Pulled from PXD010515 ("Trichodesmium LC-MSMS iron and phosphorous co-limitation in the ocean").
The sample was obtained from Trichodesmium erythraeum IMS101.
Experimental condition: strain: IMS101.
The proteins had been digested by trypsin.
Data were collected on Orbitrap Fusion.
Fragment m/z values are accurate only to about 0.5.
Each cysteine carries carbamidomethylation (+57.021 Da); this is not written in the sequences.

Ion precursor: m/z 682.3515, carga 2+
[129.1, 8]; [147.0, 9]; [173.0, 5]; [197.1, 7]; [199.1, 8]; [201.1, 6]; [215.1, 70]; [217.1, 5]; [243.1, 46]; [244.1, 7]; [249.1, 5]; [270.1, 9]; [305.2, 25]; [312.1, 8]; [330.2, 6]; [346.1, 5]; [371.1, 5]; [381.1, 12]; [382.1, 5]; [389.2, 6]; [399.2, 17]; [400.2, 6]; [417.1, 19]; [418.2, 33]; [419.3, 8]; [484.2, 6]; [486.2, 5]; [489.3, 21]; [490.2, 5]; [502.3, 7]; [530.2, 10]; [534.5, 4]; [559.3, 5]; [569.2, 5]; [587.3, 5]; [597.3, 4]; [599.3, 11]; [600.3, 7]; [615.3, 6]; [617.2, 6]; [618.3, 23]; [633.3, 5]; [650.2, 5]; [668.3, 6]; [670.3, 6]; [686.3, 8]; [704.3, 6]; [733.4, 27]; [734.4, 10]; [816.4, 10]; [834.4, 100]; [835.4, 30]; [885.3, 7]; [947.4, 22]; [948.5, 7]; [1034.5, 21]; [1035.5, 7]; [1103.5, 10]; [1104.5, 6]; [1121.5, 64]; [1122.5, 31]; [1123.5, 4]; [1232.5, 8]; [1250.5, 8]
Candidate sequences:
1. LESSITDEALGTK 99%
Modified residues: none | Precursor mass error: +0.4 ppm | Matched intensity: 77% | Bonds covered: 11 of 12 | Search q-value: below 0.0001 | Observed mass: 1362.688 Da
Annotated peaks:
[129.1, 8] [y1-H2O]; [147.0, 9] [y1]; [173.0, 5] [unassigned]; [197.1, 7] [unassigned]; [199.1, 8] [unassigned]; [201.1, 6] [unassigned]; [215.1, 70] [a2]; [217.1, 5] [unassigned]; [243.1, 46] [b2]; [244.1, 7] [unassigned]; [249.1, 5] [unassigned]; [270.1, 9] [unassigned]; [305.2, 25] [y3]; [312.1, 8] [b3-H2O]; [330.2, 6] [b3]; [346.1, 5] [unassigned]; [371.1, 5] [unassigned]; [381.1, 12] [unassigned]; [382.1, 5] [unassigned]; [389.2, 6] [a4]; [399.2, 17] [b4-H2O]; [400.2, 6] [unassigned]; [417.1, 19] [b4]; [418.2, 33] [y4]; [419.3, 8] [y4 isotope]; [484.2, 6] [unassigned]; [486.2, 5] [unassigned]; [489.3, 21] [y5]; [490.2, 5] [y5 isotope]; [502.3, 7] [a5]; [530.2, 10] [b5]; [534.5, 4] [unassigned]; [559.3, 5] [unassigned]; [569.2, 5] [unassigned]; [587.3, 5] [unassigned]; [597.3, 4] [unassigned]; [599.3, 11] [unassigned]; [600.3, 7] [unassigned]; [615.3, 6] [unassigned]; [617.2, 6] [unassigned]; [618.3, 23] [y6]; [633.3, 5] [unassigned]; [650.2, 5] [unassigned]; [668.3, 6] [unassigned]; [670.3, 6] [unassigned]; [686.3, 8] [unassigned]; [704.3, 6] [unassigned]; [733.4, 27] [y7]; [734.4, 10] [y7 isotope]; [816.4, 10] [y8-H2O]; [834.4, 100] [y8]; [835.4, 30] [y8 isotope]; [885.3, 7] [unassigned]; [947.4, 22] [y9]; [948.5, 7] [y9 isotope]; [1034.5, 21] [y10]; [1035.5, 7] [y10 isotope]; [1103.5, 10] [y11-H2O]; [1104.5, 6] [unassigned]; [1121.5, 64] [y11]; [1122.5, 31] [y11 isotope]; [1123.5, 4] [unassigned]; [1232.5, 8] [y12-H2O]; [1250.5, 8] [y12]